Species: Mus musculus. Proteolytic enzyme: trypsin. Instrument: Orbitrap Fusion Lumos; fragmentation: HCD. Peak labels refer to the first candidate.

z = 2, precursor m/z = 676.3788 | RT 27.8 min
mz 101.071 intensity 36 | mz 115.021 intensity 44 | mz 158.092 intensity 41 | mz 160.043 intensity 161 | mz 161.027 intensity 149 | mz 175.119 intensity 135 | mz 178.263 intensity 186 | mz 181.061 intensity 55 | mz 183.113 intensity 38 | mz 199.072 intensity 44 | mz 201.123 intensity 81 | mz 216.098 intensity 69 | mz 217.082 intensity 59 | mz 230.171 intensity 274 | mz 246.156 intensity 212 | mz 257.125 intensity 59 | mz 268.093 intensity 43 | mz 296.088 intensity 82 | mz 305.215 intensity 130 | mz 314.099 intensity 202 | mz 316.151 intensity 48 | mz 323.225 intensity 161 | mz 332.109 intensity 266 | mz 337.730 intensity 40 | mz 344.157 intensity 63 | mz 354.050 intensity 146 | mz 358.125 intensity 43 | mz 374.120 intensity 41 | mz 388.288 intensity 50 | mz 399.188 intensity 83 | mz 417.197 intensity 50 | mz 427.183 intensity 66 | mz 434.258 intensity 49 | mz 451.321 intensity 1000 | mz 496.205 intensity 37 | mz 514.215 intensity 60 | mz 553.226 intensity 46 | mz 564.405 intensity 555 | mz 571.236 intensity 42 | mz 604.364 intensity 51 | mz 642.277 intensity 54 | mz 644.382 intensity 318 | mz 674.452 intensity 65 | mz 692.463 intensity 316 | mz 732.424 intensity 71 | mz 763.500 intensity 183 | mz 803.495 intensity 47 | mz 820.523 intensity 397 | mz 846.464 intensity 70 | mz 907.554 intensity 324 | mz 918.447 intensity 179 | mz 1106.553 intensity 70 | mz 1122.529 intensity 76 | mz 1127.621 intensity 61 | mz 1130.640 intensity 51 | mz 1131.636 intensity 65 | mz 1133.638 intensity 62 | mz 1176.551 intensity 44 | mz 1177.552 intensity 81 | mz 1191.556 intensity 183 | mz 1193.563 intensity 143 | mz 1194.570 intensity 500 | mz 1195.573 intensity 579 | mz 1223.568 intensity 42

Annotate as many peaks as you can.
451.32 is y1, 564.41 is y2, 692.46 is y3, 763.50 is y4, 820.52 is y5, 907.55 is y6, 217.08 is b2, 332.11 is b3, 674.45 is y3-H2O, 803.50 is y5-NH3, 199.07 is b2-H2O, 314.10 is b3-H2O, 427.18 is b4-H2O, 514.22 is b5-H2O, 571.24 is b6-H2O, 642.28 is b7-H2O, 183.11 is internal LS-H2O, 201.12 is internal LS, 216.10 is internal SGA, 257.13 is internal GAQ, 316.15 is internal SDL, 344.16 is internal SGAQ, 101.07 is imm Q, 305.22 is intact tag

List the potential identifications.
ESDLSGAQIK[+304.2071] 90%

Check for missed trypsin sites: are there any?
No missed cleavages.